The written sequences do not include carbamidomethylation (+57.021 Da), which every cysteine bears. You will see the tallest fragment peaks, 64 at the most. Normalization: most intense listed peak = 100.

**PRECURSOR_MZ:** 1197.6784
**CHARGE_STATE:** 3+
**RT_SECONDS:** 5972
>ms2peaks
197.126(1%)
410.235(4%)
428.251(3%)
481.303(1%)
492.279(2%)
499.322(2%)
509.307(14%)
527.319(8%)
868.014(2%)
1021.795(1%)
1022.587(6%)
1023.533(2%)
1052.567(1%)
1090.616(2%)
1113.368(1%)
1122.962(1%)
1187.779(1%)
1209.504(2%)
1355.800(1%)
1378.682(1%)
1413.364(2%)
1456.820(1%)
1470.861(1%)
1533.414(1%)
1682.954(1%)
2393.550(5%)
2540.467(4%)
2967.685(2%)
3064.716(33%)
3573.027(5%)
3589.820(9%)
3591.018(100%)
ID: QVVTVPGNSAVPVYFTVVPLVIGNIPIHVVAYTK [possible, 60%]; alternatively anything else [possible, 40%]
Fragment annotation:
2967.685: y(28)
3064.716: y(29)
428.251: b(4)
527.319: b(5)
1052.567: b(11)
410.235: b(4)-H2O
509.307: b(5)-H2O
499.322: a(5)
3591.018: parent

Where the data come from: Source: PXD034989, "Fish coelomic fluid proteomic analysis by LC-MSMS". Enzymatic digestion was performed using trypsin. Instrument | timsTOF Pro.